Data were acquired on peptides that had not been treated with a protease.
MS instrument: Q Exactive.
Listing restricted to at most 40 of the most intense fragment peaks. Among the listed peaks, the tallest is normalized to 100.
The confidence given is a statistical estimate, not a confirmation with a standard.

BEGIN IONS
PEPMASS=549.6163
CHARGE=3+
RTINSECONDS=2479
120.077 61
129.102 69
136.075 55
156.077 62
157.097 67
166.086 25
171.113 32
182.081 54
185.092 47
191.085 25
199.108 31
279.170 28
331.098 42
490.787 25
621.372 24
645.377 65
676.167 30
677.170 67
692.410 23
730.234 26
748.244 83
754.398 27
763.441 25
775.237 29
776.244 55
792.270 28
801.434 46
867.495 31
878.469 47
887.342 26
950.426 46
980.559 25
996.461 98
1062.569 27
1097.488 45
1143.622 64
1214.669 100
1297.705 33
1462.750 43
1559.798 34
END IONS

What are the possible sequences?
{"SPTM[Oxidation]AYLLNRAGLSH": "high, 99%"}

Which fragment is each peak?
- y11, 1214.669
- a2, 157.097
- y10, 1143.622
- y1, 156.077
- imm Y, 136.075
- b2, 185.092
- y13, 1462.750
- y14, 1559.798
- y12-CH4SO, 1297.705
- y8, 867.495
- y7, 754.398
- y9^2, 490.787
- y9, 980.559

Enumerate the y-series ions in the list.
y1, y7, y8, y9, y10, y11, y13 and y14.

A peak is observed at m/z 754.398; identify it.
Peak at m/z 754.398, assigned y7: the last 7 residues (NRAGLSH), charge 1+.

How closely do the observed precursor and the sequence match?
The m/z should be 549.6155 in theory, so the error is +1.5 ppm.